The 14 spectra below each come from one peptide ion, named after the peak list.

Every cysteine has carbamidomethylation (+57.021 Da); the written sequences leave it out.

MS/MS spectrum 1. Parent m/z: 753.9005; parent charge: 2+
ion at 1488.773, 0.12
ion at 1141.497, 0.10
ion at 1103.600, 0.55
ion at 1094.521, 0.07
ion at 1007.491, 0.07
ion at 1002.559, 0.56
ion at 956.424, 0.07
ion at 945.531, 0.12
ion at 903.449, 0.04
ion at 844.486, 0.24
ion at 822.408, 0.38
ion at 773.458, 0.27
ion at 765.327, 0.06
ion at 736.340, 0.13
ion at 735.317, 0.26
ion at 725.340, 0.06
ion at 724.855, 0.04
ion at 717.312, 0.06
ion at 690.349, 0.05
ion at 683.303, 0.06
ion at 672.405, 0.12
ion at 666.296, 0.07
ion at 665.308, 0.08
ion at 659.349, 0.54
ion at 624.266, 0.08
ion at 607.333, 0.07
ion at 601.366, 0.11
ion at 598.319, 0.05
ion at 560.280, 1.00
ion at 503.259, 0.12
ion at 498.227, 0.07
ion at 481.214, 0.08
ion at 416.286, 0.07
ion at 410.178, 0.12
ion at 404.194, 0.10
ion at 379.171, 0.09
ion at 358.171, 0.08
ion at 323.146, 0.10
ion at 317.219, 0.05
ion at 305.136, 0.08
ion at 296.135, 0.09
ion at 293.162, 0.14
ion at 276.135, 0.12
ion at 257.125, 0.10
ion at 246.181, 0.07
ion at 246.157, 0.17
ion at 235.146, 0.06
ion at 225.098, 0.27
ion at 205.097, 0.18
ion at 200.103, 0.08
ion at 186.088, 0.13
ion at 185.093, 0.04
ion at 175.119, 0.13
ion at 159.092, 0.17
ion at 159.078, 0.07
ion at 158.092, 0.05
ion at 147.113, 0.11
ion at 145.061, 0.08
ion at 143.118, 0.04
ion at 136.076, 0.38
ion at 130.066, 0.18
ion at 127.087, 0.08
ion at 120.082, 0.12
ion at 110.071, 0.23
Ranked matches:
- FGAQTGTATAGQVAVK	99%
PTMs: none; Elemental formula: C65H107N19O22; Intensity explained: 33%; Cleavages seen: 13 of 15
Fragment matches:
| m/z | ion |
|---|---|
| 120.082 | immonium F |
| 147.113 | y1+ |
| 205.097 | b2+ |
| 246.181 | y2+ |
| 257.125 | internal GAQ |
| 276.135 | b3+ |
| 317.219 | y3+ |
| 358.171 | internal GAQT |
| 404.194 | b4+ |
| 416.286 | y4+ |
| 601.366 | y6+ |
| 607.333 | y13-H2O++ |
| 672.405 | y7+ |
| 717.312 | b8-NH3+ |
| 773.458 | y8+ |
| 844.486 | y9+ |
| 945.531 | y10+ |
| 1002.559 | y11+ |
| 1103.600 | y12+ |

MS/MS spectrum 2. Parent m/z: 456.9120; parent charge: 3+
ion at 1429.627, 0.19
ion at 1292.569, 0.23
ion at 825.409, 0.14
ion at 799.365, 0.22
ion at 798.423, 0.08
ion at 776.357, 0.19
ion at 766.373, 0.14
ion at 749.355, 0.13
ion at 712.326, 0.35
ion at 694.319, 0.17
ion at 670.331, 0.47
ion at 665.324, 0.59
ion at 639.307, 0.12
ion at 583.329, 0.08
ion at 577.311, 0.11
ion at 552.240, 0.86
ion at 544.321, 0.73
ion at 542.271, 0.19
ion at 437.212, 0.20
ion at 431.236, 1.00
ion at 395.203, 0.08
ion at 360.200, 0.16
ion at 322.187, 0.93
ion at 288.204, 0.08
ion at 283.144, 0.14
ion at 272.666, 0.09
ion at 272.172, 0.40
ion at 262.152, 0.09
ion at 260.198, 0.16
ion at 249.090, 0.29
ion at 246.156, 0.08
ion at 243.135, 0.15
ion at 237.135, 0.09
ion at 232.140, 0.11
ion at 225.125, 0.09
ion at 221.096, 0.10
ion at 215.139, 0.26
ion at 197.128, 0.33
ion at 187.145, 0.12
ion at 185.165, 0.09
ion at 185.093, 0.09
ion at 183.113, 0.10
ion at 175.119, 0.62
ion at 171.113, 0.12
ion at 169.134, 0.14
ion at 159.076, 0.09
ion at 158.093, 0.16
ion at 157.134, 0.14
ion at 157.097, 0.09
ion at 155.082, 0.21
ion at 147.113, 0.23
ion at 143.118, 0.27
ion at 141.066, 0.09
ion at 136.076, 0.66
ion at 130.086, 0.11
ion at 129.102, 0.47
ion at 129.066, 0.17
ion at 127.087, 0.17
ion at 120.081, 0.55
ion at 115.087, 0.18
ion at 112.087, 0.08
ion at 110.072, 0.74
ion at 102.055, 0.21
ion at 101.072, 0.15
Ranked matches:
- LHDSTTGLLANAR	99%
PTMs: none; Elemental formula: C57H97N19O20; Intensity explained: 27%; Cleavages seen: 6 of 12
Fragment matches:
| m/z | ion |
|---|---|
| 110.072 | immonium H |
| 112.087 | immonium R-NH3 |
| 158.093 | y1-NH3+ |
| 175.119 | y1+ |
| 246.156 | y2+ |
| 272.666 | y5++ |
| 360.200 | y3+ |
| 431.236 | y4+ |
| 544.321 | y5+ |
| 694.319 | b7-H2O+ |
| 712.326 | b7+ |
| 825.409 | b8+ |

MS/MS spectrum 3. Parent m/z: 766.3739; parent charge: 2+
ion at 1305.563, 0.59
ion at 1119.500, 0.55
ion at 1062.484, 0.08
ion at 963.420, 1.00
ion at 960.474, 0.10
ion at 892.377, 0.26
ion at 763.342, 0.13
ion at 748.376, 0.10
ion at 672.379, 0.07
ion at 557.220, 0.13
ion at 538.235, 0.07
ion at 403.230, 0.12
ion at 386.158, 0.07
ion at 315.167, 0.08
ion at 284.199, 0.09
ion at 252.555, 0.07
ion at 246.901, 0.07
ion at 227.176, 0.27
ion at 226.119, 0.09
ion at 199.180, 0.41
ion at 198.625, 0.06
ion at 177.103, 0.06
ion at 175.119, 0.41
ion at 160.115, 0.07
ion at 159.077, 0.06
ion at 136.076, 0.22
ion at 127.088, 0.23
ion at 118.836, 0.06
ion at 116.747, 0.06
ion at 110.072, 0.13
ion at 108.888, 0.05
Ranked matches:
- ILGEGVAECAEIDR	99%
PTMs: only the fixed ones; Elemental formula: C63H106N18O24S; Intensity explained: 68%; Cleavages seen: 9 of 13
Fragment matches:
| m/z | ion |
|---|---|
| 175.119 | y1+ |
| 199.180 | a2+ |
| 227.176 | b2+ |
| 284.199 | b3+ |
| 403.230 | y3+ |
| 763.342 | y6+ |
| 892.377 | y7+ |
| 963.420 | y8+ |
| 1062.484 | y9+ |
| 1119.500 | y10+ |
| 1305.563 | y12+ |

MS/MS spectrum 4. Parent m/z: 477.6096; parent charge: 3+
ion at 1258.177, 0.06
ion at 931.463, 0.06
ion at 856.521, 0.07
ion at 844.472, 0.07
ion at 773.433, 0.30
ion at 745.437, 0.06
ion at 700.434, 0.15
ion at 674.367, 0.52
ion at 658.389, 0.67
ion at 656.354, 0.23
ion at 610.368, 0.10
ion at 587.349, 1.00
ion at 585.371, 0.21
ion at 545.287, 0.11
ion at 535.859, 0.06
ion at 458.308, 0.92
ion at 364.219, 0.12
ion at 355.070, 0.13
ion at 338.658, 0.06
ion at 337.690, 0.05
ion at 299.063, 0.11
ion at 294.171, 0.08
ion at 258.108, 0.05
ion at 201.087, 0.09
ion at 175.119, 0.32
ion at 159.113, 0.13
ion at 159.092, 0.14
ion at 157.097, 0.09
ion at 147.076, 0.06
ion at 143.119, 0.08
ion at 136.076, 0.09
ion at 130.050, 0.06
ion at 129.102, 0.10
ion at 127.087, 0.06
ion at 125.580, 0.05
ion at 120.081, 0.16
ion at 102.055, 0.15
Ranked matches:
- RLM[+15.9949]LGSVAEGLIR	99%
PTMs: oxidation on M3; Elemental formula: C61H111N19O18S; Intensity explained: 69%; Cleavages seen: 6 of 12
Fragment matches:
| m/z | ion |
|---|---|
| 102.055 | immonium E |
| 127.087 | b2-NH3++ |
| 175.119 | y1+ |
| 201.087 | internal AE |
| 258.108 | internal AEG |
| 294.171 | b5++ |
| 337.690 | b6++ |
| 458.308 | y4+ |
| 587.349 | y5+ |
| 610.368 | b6-CH4SO+ |
| 656.354 | b6-H2O+ |
| 658.389 | y6+ |
| 674.367 | b6+ |
| 745.437 | a7+ |
| 773.433 | b7+ |
| 844.472 | b8+ |

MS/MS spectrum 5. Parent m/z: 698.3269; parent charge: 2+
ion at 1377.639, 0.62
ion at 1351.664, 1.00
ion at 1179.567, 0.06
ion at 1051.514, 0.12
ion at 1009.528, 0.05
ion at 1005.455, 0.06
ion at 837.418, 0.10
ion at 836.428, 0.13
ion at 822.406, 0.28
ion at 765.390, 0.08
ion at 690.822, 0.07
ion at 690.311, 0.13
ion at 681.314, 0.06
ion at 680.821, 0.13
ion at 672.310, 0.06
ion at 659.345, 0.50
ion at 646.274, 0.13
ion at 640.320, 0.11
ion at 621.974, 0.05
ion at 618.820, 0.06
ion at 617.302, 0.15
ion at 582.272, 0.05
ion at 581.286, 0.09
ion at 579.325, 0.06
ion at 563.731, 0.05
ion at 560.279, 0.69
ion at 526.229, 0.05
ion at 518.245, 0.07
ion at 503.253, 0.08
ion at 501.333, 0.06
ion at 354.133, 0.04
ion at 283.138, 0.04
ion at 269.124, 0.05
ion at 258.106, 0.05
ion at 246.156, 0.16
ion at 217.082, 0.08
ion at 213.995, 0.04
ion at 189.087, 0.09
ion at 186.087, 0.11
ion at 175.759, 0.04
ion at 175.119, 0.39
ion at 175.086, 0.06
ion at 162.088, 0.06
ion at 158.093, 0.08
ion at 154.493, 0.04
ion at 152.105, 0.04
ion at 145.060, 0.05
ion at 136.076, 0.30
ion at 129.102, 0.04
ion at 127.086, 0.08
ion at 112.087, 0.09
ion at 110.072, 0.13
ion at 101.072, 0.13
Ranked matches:
- SEQGSAAADQLYR	99%
PTMs: none; Elemental formula: C57H90N18O23; Intensity explained: 24%; Cleavages seen: 6 of 12
Fragment matches:
| m/z | ion |
|---|---|
| 101.072 | immonium Q |
| 112.087 | immonium R-NH3 |
| 136.076 | immonium Y |
| 158.093 | y1-NH3+ |
| 175.119 | y1+ |
| 189.087 | a2+ |
| 217.082 | b2+ |
| 258.106 | internal AAD |
| 579.325 | y4+ |
| 581.286 | y11-H2O++ |
| 765.390 | y6+ |
| 836.428 | y7+ |
| 1051.514 | y10+ |
| 1179.567 | y11+ |

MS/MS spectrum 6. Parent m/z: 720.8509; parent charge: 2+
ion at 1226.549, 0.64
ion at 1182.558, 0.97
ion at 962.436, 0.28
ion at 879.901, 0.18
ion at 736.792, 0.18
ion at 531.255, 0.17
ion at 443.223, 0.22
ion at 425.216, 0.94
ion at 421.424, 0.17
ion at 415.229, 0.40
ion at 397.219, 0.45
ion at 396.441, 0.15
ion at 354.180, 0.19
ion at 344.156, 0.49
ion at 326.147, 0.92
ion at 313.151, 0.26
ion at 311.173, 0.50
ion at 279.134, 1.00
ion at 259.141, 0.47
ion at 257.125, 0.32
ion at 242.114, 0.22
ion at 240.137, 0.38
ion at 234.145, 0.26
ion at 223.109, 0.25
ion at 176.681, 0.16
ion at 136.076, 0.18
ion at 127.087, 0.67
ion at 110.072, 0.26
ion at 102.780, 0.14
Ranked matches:
- AGQPASEGVHWSSK	90%
PTMs: none; Elemental formula: C62H93N19O21; Intensity explained: 21%; Cleavages seen: 4 of 13
Fragment matches:
| m/z | ion |
|---|---|
| 110.072 | immonium H |
| 234.145 | y2+ |
| 257.125 | b3+ |
| 354.180 | b4+ |
| 397.219 | a5+ |
| 425.216 | b5+ |

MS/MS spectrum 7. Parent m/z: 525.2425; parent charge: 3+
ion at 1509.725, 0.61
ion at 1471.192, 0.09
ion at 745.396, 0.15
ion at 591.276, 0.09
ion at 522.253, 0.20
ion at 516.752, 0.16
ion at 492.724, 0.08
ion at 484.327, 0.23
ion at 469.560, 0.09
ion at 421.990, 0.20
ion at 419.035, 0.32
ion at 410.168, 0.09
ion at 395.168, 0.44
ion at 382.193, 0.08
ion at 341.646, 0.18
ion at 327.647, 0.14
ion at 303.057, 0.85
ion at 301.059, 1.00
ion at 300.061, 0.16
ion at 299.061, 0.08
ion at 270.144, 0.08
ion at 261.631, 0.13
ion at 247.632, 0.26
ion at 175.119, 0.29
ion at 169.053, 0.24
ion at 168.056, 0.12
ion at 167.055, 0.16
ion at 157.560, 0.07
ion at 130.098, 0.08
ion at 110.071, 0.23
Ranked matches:
- GRGGGHCM[+15.9949]TCPIVR	90%
PTMs: oxidation on M8; Elemental formula: C61H104N24O19S3; Intensity explained: 20%; Cleavages seen: 5 of 13
Fragment matches:
| m/z | ion |
|---|---|
| 110.071 | immonium H |
| 175.119 | y1+ |
| 261.631 | b6++ |
| 341.646 | b7++ |
| 484.327 | y4+ |
| 522.253 | b6+ |
| 745.396 | y6+ |

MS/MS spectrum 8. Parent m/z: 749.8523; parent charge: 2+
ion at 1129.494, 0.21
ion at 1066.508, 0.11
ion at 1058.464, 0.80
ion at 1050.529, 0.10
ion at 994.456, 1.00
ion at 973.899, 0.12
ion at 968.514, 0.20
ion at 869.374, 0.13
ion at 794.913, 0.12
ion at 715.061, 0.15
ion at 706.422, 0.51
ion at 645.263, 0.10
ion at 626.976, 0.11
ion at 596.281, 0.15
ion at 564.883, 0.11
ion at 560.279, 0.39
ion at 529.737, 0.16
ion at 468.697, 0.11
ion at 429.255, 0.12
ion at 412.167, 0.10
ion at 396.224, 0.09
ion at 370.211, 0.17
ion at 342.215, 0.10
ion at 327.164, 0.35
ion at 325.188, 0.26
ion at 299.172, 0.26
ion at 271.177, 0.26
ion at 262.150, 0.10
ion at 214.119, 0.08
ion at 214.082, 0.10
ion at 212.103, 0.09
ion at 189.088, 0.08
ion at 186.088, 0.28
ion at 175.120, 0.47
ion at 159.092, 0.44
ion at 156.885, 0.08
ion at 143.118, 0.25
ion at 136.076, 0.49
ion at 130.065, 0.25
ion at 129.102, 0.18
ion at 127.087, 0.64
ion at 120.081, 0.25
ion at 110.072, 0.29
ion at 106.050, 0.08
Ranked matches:
- AGGLAAPM[+15.9949]YFAEER	90%
PTMs: oxidation on M8; Elemental formula: C66H99N17O21S; Intensity explained: 34%; Cleavages seen: 6 of 13
Fragment matches:
| m/z | ion |
|---|---|
| 120.081 | immonium F |
| 136.076 | immonium Y |
| 175.120 | y1+ |
| 186.088 | b3+ |
| 271.177 | a4+ |
| 299.172 | b4+ |
| 342.215 | a5+ |
| 370.211 | b5+ |
| 529.737 | y8++ |
| 1058.464 | y8+ |
| 1066.508 | b11+ |
| 1129.494 | y9+ |

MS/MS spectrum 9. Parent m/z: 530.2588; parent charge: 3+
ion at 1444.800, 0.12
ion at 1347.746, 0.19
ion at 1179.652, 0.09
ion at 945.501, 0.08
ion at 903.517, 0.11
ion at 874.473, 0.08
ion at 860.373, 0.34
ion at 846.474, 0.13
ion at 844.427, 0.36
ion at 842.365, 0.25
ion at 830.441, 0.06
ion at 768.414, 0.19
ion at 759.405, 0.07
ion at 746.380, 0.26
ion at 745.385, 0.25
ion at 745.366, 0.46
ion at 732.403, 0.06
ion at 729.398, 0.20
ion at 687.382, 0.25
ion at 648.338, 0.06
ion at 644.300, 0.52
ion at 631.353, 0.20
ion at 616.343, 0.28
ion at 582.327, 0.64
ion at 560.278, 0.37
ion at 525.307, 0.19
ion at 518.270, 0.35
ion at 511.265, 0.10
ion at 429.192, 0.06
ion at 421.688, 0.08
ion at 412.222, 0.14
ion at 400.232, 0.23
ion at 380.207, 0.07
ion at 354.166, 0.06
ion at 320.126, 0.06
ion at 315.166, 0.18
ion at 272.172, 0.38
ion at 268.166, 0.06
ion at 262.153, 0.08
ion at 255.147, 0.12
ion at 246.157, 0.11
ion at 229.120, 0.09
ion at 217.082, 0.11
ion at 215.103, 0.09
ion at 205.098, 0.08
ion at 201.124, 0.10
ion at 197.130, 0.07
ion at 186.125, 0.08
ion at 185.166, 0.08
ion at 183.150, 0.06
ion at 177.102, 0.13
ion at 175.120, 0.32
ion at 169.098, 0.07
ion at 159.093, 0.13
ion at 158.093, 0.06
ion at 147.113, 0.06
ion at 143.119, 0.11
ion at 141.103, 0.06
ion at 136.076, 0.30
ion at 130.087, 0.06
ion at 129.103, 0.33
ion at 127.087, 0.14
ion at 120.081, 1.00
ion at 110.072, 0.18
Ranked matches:
- KGEPLGFDTDEQPR	99%
PTMs: none; Elemental formula: C68H105N19O25; Intensity explained: 49%; Cleavages seen: 11 of 13
Fragment matches:
| m/z | ion |
|---|---|
| 120.081 | immonium F |
| 158.093 | y1-NH3+ |
| 169.098 | b2-NH3+ |
| 175.120 | y1+ |
| 177.102 | internal GF-CO |
| 186.125 | b2+ |
| 205.098 | internal GF |
| 217.082 | internal DT |
| 255.147 | y2-NH3+ |
| 268.166 | internal PLG |
| 272.172 | y2+ |
| 315.166 | b3+ |
| 320.126 | internal GFD |
| 400.232 | y3+ |
| 412.222 | b4+ |
| 421.688 | y7-H2O++ |
| 511.265 | y4-H2O+ |
| 525.307 | b5+ |
| 582.327 | b6+ |
| 644.300 | y5+ |
| 729.398 | b7+ |
| 842.365 | y7-H2O+ |
| 844.427 | b8+ |
| 860.373 | y7+ |

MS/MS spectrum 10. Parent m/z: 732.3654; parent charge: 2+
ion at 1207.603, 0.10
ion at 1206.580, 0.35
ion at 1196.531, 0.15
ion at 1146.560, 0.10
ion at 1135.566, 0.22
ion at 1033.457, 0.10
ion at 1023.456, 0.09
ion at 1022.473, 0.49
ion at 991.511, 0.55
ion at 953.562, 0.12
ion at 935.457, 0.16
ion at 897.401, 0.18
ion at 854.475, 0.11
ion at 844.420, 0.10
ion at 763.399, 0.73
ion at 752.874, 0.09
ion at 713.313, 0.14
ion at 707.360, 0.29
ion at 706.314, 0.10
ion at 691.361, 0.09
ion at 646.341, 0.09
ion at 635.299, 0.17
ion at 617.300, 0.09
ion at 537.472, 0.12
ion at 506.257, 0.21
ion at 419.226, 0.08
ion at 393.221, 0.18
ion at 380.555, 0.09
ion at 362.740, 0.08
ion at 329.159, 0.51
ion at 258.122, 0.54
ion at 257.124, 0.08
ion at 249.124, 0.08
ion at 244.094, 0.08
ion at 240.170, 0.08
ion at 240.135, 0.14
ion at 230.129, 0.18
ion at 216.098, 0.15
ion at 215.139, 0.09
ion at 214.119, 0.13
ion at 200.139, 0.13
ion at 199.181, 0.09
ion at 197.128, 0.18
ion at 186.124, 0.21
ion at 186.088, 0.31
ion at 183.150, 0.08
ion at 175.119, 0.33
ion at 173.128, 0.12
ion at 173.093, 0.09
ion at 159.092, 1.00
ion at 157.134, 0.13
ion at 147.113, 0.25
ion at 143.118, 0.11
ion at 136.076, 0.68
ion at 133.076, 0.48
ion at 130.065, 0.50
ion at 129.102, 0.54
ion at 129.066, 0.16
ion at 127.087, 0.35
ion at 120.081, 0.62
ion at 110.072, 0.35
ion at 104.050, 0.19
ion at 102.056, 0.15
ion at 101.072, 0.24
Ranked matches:
- WAALSGDPQDIYK	95%
PTMs: none; Elemental formula: C67H98N16O21; Intensity explained: 41%; Cleavages seen: 6 of 12
Fragment matches:
| m/z | ion |
|---|---|
| 101.072 | immonium Q |
| 129.102 | y1-H2O+ |
| 136.076 | immonium Y |
| 147.113 | y1+ |
| 159.092 | immonium W |
| 230.129 | a2+ |
| 258.122 | b2+ |
| 329.159 | b3+ |
| 763.399 | y6+ |
| 935.457 | y8+ |
| 1022.473 | y9+ |
| 1023.456 | b10-H2O+ |
| 1135.566 | y10+ |
| 1206.580 | y11+ |

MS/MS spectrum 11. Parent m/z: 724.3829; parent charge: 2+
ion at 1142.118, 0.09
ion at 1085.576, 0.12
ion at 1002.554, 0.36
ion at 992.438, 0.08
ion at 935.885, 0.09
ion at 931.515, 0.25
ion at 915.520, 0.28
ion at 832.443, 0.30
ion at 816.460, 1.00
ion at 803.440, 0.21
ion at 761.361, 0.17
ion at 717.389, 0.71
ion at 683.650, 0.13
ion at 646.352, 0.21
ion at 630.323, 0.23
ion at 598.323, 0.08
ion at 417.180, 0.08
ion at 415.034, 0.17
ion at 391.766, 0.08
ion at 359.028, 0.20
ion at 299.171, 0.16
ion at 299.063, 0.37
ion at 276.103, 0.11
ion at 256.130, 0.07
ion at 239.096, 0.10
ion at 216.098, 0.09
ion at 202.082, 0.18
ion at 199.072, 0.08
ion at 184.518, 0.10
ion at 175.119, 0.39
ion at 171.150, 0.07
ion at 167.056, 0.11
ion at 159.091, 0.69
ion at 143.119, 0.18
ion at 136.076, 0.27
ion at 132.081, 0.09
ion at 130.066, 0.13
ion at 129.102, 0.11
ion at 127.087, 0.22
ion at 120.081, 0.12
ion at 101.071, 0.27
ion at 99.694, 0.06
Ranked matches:
- GLQM[+15.9949]SVVAATDAIR	99%
PTMs: oxidation on M4; Elemental formula: C60H106N18O21S; Intensity explained: 44%; Cleavages seen: 7 of 13
Fragment matches:
| m/z | ion |
|---|---|
| 101.071 | immonium Q |
| 143.119 | a2+ |
| 175.119 | y1+ |
| 276.103 | internal QM[+15.9949] |
| 299.171 | b3+ |
| 630.323 | y12-H2O++ |
| 646.352 | y6+ |
| 717.389 | y7+ |
| 816.460 | y8+ |
| 915.520 | y9+ |
| 1002.554 | y10+ |

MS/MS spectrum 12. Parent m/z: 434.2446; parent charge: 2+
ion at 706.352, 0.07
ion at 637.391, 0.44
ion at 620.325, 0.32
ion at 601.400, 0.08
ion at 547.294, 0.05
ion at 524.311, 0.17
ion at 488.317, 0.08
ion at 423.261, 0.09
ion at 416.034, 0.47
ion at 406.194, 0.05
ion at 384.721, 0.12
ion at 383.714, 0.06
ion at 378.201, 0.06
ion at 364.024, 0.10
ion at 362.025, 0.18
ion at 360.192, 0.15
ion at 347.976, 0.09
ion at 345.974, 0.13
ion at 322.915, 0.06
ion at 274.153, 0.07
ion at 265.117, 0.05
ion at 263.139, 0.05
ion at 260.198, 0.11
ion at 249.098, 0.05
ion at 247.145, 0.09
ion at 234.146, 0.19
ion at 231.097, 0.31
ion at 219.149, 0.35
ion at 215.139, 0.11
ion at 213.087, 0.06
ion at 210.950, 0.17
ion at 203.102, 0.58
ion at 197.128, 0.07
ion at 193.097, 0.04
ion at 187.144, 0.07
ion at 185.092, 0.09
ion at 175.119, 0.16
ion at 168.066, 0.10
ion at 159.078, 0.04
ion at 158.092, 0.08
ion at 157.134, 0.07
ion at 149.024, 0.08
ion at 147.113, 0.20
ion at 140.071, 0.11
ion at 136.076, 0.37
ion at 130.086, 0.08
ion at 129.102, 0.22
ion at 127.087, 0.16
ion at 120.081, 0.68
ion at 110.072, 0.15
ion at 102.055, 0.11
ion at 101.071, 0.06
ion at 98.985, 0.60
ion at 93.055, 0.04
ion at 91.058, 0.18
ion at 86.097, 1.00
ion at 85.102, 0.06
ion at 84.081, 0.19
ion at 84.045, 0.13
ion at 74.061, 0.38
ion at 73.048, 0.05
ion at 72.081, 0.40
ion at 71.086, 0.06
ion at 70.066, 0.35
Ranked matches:
- TEITYIK	99%
PTMs: none; Elemental formula: C40H66N8O13; Intensity explained: 41%; Cleavages seen: 5 of 6
Fragment matches:
| m/z | ion |
|---|---|
| 74.061 | a1+ |
| 84.045 | immonium E-H2O |
| 84.081 | immonium K-NH3 |
| 86.097 | immonium L/I |
| 102.055 | immonium E |
| 129.102 | y1-H2O+ |
| 130.086 | y1-NH3+ |
| 136.076 | immonium Y |
| 147.113 | y1+ |
| 203.102 | a2+ |
| 213.087 | b2-H2O+ |
| 231.097 | b2+ |
| 260.198 | y2+ |
| 360.192 | internal ITY-H2O |
| 378.201 | internal ITY |
| 423.261 | y3+ |
| 524.311 | y4+ |
| 637.391 | y5+ |

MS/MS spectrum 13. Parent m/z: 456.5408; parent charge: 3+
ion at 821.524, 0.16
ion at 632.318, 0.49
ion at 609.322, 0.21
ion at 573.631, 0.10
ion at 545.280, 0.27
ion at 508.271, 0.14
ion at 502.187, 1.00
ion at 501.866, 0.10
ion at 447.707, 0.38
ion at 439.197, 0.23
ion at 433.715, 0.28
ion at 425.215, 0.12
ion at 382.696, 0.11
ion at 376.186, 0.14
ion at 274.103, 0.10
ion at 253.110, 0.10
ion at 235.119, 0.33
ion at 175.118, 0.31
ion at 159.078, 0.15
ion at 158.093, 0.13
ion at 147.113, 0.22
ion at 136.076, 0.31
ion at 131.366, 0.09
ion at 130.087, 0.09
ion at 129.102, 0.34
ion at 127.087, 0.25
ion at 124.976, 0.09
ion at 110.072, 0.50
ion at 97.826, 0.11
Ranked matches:
- RDDDPHSPWSR	90%
PTMs: none; Elemental formula: C57H82N20O20; Intensity explained: 50%; Cleavages seen: 4 of 10
Fragment matches:
| m/z | ion |
|---|---|
| 110.072 | immonium H |
| 158.093 | y1-NH3+ |
| 175.118 | y1+ |
| 235.119 | internal PH |
| 376.186 | y6-H2O++ |
| 433.715 | y7++ |
| 502.187 | b4+ |
| 545.280 | y4+ |
| 632.318 | y5+ |

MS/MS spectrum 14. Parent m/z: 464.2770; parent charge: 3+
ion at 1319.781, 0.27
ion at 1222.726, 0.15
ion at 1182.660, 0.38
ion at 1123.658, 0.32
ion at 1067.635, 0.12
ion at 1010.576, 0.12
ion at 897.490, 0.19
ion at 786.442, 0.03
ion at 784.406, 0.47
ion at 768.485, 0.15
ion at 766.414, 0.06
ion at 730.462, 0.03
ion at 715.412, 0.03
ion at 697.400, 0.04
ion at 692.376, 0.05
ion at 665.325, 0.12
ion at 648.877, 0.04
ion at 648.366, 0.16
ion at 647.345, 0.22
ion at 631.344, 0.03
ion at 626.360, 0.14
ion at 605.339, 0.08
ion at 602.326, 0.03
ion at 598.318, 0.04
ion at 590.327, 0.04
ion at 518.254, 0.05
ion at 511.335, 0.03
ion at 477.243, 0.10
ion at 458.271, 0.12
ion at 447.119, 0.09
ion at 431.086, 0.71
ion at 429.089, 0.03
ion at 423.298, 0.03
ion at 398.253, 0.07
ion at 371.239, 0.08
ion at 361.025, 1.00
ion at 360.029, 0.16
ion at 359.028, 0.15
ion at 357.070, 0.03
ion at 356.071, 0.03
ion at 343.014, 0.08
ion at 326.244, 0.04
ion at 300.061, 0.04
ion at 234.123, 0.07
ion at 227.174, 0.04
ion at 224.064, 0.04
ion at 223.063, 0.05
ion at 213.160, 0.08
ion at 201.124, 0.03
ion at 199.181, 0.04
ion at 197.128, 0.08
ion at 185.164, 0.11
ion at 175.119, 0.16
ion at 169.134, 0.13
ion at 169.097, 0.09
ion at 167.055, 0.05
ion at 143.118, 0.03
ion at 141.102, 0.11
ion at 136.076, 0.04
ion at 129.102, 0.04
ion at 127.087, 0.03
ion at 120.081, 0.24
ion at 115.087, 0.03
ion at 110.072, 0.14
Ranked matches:
- APVLLLHGLGSSAR	99%
PTMs: none; Elemental formula: C62H107N19O17; Intensity explained: 33%; Cleavages seen: 10 of 13
Fragment matches:
| m/z | ion |
|---|---|
| 110.072 | immonium H |
| 141.102 | a2+ |
| 169.097 | b2+ |
| 175.119 | y1+ |
| 326.244 | internal VLL |
| 423.298 | internal PVLL |
| 458.271 | p-H2O+++ |
| 477.243 | y5+ |
| 590.327 | y6+ |
| 647.345 | y7+ |
| 784.406 | y8+ |
| 897.490 | y9+ |
| 1010.576 | y10+ |
| 1123.658 | y11+ |
| 1222.726 | y12+ |
| 1319.781 | y13+ |

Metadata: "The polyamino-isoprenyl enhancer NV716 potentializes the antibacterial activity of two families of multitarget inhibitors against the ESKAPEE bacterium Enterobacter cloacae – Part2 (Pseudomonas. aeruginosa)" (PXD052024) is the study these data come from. The material is from Pseudomonas aeruginosa BWHPSA046. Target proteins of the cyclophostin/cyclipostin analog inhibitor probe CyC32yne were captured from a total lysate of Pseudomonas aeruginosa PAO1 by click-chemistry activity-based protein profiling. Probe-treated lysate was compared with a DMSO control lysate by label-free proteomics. Digest: trypsin. Spectrometer: Q Exactive Plus. Fragments with a clear isotope pattern were recalculated as singly charged ions.